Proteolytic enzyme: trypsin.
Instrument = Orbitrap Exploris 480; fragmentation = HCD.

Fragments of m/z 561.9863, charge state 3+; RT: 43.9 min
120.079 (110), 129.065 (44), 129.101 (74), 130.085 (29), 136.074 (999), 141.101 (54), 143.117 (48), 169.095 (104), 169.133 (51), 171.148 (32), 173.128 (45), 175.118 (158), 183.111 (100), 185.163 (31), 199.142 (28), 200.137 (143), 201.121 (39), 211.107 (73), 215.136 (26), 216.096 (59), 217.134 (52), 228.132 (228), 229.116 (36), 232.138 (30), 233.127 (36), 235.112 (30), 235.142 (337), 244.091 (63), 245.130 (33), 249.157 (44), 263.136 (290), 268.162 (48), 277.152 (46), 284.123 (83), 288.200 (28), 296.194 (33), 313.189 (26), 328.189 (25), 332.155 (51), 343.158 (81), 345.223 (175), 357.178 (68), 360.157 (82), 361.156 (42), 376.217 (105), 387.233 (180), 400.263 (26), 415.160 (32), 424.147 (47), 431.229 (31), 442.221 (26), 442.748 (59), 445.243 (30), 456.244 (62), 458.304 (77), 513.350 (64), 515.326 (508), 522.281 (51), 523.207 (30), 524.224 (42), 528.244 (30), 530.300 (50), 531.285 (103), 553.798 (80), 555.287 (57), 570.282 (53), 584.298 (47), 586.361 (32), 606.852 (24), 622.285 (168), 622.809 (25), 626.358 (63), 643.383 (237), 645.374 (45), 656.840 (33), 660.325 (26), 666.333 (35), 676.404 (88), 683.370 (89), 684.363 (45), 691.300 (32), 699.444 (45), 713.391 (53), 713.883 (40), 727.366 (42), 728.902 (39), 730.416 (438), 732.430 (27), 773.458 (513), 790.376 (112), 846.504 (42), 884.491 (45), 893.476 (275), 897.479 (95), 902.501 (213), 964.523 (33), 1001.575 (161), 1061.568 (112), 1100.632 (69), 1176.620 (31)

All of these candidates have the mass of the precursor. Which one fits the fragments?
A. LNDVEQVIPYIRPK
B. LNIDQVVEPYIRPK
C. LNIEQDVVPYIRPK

Pick B, LNIDQVVEPYIRPK. Matches (b and y ions) = 9 for A, 13 for B and 7 for C.

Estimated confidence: very high
What each peak is: 136.07 -> imm. Y, 773.46 -> y6, 893.48 -> b8-H2O, 228.13 -> b2, 902.50 -> y7, 387.23 -> y6²⁺, 1001.58 -> y8, 200.14 -> a2, 683.37 -> b6, 676.40 -> y5, 343.16 -> NID internal, 129.10 -> y1-H2O, 211.11 -> b2-NH3, 1100.63 -> y9, 513.35 -> y4, 456.24 -> b4, 442.75 -> y7-H2O²⁺, 530.30 -> PYIR internal, 584.30 -> b5, 884.49 -> y7-H2O, 728.90 -> y12²⁺, 666.33 -> b6-NH3, 130.09 -> y1-NH3, 400.26 -> y3